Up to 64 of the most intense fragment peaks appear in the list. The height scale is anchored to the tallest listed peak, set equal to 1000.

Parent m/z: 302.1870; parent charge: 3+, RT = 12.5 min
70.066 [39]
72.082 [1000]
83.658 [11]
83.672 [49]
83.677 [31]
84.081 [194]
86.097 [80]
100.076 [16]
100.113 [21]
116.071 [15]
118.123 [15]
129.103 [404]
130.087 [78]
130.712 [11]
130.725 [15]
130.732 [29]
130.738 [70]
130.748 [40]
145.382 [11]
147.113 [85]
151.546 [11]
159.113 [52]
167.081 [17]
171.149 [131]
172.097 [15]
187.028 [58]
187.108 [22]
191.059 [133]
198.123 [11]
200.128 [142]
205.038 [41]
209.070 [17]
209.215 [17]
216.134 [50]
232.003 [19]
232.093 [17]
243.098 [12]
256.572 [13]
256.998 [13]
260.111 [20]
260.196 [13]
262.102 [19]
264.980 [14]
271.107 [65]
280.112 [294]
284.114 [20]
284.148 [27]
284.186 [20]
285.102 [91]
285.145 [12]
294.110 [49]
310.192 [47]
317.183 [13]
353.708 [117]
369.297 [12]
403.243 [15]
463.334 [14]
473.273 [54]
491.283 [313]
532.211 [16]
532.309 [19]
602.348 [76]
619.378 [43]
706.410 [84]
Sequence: VVSKSGSLK 99%
Mods: none | Mass error: +0.3 ppm | Cleavages seen: 6 of 8 | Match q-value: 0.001 | Precursor neutral mass: 903.539 Da
Fragment ions:
70.066 [39] unassigned
72.082 [1000] Imm-V
83.658 [11] unassigned
83.672 [49] unassigned
83.677 [31] unassigned
84.081 [194] Imm-K-NH3
86.097 [80] Imm-L/I
100.076 [16] unassigned
100.113 [21] unassigned
116.071 [15] unassigned
118.123 [15] unassigned
129.103 [404] y1-H2O
130.087 [78] y1-NH3
130.712 [11] unassigned
130.725 [15] unassigned
130.732 [29] unassigned
130.738 [70] unassigned
130.748 [40] unassigned
145.382 [11] unassigned
147.113 [85] y1
151.546 [11] unassigned
159.113 [52] internal VS-CO
167.081 [17] unassigned
171.149 [131] a2
172.097 [15] unassigned
187.028 [58] unassigned
187.108 [22] internal VS
191.059 [133] unassigned
198.123 [11] internal SK-H2O
200.128 [142] unassigned
205.038 [41] unassigned
209.070 [17] unassigned
209.215 [17] unassigned
216.134 [50] internal SK
232.003 [19] unassigned
232.093 [17] internal SGS
243.098 [12] unassigned
256.572 [13] unassigned
256.998 [13] unassigned
260.111 [20] unassigned
260.196 [13] y2
262.102 [19] unassigned
264.980 [14] unassigned
271.107 [65] unassigned
280.112 [294] unassigned
284.114 [20] unassigned
284.148 [27] unassigned
284.186 [20] unassigned
285.102 [91] unassigned
285.145 [12] unassigned
294.110 [49] unassigned
310.192 [47] y6++
317.183 [13] unassigned
353.708 [117] y7++
369.297 [12] unassigned
403.243 [15] y8++
463.334 [14] unassigned
473.273 [54] y5-H2O
491.283 [313] y5
532.211 [16] unassigned
532.309 [19] unassigned
602.348 [76] y6-NH3
619.378 [43] y6
706.410 [84] y7

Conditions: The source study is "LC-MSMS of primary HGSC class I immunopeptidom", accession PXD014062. Organism(s): Homo sapiens. Sample preparation did not include digestion with a protease. Spectra from Q Exactive HF.